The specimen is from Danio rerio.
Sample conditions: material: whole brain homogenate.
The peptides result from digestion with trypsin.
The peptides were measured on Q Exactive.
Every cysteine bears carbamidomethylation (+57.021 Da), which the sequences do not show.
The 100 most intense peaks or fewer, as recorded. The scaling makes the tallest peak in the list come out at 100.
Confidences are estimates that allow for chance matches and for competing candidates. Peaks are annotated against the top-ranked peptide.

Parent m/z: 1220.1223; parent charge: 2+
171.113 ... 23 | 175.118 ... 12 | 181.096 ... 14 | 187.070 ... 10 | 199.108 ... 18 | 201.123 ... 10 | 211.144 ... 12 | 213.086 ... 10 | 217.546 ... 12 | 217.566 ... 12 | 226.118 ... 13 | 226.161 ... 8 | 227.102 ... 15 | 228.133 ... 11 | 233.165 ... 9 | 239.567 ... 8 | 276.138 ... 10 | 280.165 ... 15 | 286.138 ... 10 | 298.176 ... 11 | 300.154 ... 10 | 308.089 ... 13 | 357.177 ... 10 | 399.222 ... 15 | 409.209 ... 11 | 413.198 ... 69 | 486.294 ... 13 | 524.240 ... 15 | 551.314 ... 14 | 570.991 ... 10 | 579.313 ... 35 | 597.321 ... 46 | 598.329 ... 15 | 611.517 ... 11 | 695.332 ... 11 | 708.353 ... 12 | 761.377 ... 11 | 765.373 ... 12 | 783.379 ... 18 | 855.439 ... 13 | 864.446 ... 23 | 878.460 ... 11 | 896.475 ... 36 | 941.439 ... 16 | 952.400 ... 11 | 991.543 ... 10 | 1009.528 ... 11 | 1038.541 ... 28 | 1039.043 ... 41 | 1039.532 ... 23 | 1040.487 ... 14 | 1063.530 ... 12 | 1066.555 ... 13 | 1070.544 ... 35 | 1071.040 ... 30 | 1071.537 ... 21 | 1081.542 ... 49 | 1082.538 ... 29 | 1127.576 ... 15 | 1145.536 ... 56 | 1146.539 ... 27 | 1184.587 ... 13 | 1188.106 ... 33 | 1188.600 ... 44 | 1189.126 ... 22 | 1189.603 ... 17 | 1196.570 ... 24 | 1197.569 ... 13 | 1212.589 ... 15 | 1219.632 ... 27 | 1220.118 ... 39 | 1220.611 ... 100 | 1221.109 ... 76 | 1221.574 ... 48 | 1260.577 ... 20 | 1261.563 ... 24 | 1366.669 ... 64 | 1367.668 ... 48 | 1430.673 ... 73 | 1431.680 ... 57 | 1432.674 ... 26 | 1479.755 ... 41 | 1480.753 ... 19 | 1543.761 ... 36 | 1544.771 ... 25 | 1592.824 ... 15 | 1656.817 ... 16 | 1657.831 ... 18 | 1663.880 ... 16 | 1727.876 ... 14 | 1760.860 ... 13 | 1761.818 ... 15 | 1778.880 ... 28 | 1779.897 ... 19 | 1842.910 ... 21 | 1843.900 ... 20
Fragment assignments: precursor^2+ iso1 1220.611, precursor^2+ iso2 1221.109, y12 1430.673, y12-CH4SO 1366.669, y12 iso1 1431.680, y9 1145.536, y9-CH4SO 1081.542, y12-CH4SO iso1 1367.668, b6 597.321, y19-CH4SO^2+ iso1 1039.043, y13-CH4SO 1479.755, precursor^2+ 1220.118, y13 1543.761, b9 896.475, y19^2+ 1070.544, b6-H2O 579.313, y19^2+ iso1 1071.040, y9-CH4SO iso1 1082.538, y19-CH4SO^2+ 1038.541, y9 iso1 1146.539, y12 iso2 1432.674, y13 iso1 1544.771, y10-CH4SO 1196.570, y15^2+ 864.446, b2 171.113, y19^2+ iso2 1071.537, y16 1842.910, y10 1260.577, y16 iso1 1843.900, y13-CH4SO iso1 1480.753, b8 783.379, y14 iso1 1657.831, y7 941.439, y15-CH4SO 1663.880, y14 1656.817, VDAL internal 399.222, b6 iso1 598.329, PTV-H2O internal 280.165, y15 1727.876, y10-CH4SO iso1 1197.569, y15-H2O^2+ 855.439, b8-H2O 765.373, PTV internal 298.176, b9-H2O 878.460, b19^2+ 1009.528, VDA internal 286.138, b3 300.154, b10-H2O 991.543
Possible peptides:
1. GLEPTVDALIGIDGFFRDTM(ox)QK, 0.90
Chemical formula: C108H171N27O35S; Calculated mass: 2438.2152 Da; Intensity explained: 64%; Bond coverage: 11 of 21; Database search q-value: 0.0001; From protein: Apolipoprotein Bb, tandem duplicate 1 isoform X1 (apobb.1, A0A8M2B7H0); Location: 663-684; Taxon: Danio rerio; Order not shown by the fragments: G1-L2, P4-V6, G11-I12, G14-F15, F16-T19, M20-K22